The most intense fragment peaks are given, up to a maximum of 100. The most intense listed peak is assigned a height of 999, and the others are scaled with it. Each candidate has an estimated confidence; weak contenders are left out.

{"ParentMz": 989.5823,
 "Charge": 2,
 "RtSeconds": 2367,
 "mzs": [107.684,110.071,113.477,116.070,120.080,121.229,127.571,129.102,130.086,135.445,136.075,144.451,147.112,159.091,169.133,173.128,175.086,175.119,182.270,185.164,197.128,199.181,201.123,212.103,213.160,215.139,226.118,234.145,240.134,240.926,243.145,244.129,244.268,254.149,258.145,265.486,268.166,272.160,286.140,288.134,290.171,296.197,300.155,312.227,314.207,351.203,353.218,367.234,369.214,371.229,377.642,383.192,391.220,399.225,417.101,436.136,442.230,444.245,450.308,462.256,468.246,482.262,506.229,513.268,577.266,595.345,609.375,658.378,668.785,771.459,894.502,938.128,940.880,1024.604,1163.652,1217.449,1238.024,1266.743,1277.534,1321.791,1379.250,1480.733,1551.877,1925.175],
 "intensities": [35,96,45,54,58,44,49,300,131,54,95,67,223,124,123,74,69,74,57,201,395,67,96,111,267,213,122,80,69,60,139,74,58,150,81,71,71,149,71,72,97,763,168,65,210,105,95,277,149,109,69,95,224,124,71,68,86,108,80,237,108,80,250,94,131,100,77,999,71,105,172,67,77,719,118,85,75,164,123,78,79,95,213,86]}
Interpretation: ITVIGEVNKPGVIPVATE[+14.0157]K 0.90
PTMs: methylation on E18
Elemental formula: C90H156N22O27
Error: -0.5 ppm
Protein: Polysaccharide export protein (D2S45_06220, A0A424Z8S6)
Species: Prevotella intermedia
Neutral mass: 1977.150 Da
Stretches of unproven order: I1-T2, G5-V7, N8-K9, P10-V12, P14-V15
Matched peaks: 147.11 (y(1)), 290.17 (y(2)), 391.22 (y(3)), 462.26 (y(4)), 658.38 (y(6)), 771.46 (y(7)), 1024.60 (y(10)), 1266.74 (y(12)), 1551.88 (y(15)), 215.14 (b(2)), 314.21 (b(3)), 129.10 (y(1)-H2O), 130.09 (y(1)-NH3), 272.16 (y(2)-H2O), 444.25 (y(4)-H2O), 197.13 (b(2)-H2O), 296.20 (b(3)-H2O), 595.35 (b(6)-H2O), 173.13 (internal-TV-CO), 185.16 (internal-VI-CO), 201.12 (internal-TV), 213.16 (internal-VI), 243.15 (internal-NK), 254.15 (internal-PGV), 268.17 (internal-PVA), 286.14 (internal-GEV), 300.16 (internal-IGE), 367.23 (internal-PGVI), 369.21 (internal-PVAT), 371.23 (internal-TVIG), 399.23 (internal-VIGE)

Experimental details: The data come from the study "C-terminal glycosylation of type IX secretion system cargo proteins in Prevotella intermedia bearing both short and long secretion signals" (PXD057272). The sample analysed here came from Prevotella intermedia ATCC 25611 = DSM 20706. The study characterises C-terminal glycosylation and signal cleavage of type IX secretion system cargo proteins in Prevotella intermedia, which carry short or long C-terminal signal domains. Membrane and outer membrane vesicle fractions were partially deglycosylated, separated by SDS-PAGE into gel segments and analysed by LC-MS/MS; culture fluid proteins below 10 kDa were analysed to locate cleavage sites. The protein sample was treated with trypsin for digestion. Spectra from Orbitrap Fusion Lumos.